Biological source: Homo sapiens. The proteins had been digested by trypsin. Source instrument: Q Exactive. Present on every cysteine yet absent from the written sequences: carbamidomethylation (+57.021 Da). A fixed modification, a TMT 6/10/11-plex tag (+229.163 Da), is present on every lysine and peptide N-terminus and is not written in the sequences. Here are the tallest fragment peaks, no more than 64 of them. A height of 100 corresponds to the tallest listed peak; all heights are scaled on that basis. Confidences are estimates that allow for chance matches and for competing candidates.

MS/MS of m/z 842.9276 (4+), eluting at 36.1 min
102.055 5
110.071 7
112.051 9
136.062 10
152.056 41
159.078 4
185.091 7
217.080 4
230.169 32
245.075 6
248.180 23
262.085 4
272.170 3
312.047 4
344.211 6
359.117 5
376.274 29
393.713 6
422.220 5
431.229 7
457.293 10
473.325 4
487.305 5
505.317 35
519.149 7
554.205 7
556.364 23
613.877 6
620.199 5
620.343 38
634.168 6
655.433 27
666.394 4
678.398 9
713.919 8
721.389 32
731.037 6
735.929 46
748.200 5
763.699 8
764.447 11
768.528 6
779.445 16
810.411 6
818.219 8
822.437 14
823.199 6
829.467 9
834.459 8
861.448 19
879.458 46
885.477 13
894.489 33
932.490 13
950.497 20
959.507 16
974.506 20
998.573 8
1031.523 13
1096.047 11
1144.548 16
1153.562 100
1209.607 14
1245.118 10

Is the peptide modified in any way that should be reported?
No, nothing to report.

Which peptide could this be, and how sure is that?
NIVVIDDDKSETCNEDLAGTTDEK
How sure: very high, 99%
Alternative assignments: -

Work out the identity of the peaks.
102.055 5 imm. E
110.071 7 unassigned
112.051 9 unassigned
136.062 10 unassigned
152.056 41 unassigned
159.078 4 unassigned
185.091 7 unassigned
217.080 4 int. SE
230.169 32 cleaved tag
245.075 6 int. ED
248.180 23 unassigned
262.085 4 int. TC
272.170 3 unassigned
312.047 4 unassigned
344.211 6 b_1
359.117 5 int. NED
376.274 29 y_1
393.713 6 unassigned
422.220 5 unassigned
431.229 7 y_6-H2O^2
457.293 10 b_2
473.325 4 unassigned
487.305 5 y_2-H2O
505.317 35 y_2
519.149 7 int. CNED
554.205 7 unassigned
556.364 23 b_3
613.877 6 unassigned
620.199 5 unassigned
620.343 38 y_3
634.168 6 unassigned
655.433 27 b_4
666.394 4 unassigned
678.398 9 unassigned
713.919 8 unassigned
721.389 32 y_4
731.037 6 unassigned
735.929 46 b_9^2
748.200 5 unassigned
763.699 8 unassigned
764.447 11 unassigned
768.528 6 unassigned
779.445 16 b_10^2
810.411 6 unassigned
818.219 8 unassigned
822.437 14 y_5
823.199 6 unassigned
829.467 9 unassigned
834.459 8 unassigned
861.448 19 y_6-H2O
879.458 46 y_6
885.477 13 b_12-H2O^2
894.489 33 b_12^2
932.490 13 y_7-H2O
950.497 20 y_7
959.507 16 unassigned
974.506 20 b_13^2
998.573 8 b_7
1031.523 13 b_14^2
1096.047 11 b_15^2
1144.548 16 b_16-H2O^2
1153.562 100 b_16^2
1209.607 14 unassigned
1245.118 10 unassigned

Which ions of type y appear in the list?
y1, y2, y3, y4, y5, y6 and y7.

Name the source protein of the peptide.
ETS-related transcription factor Elf-2 (ELF2, Q15723), residues 295 to 318.

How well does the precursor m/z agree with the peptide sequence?
The expected m/z is 842.9300, making the error -2.9 ppm.

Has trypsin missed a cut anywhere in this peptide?
The enzyme failed to cut after K9, giving a count of 1.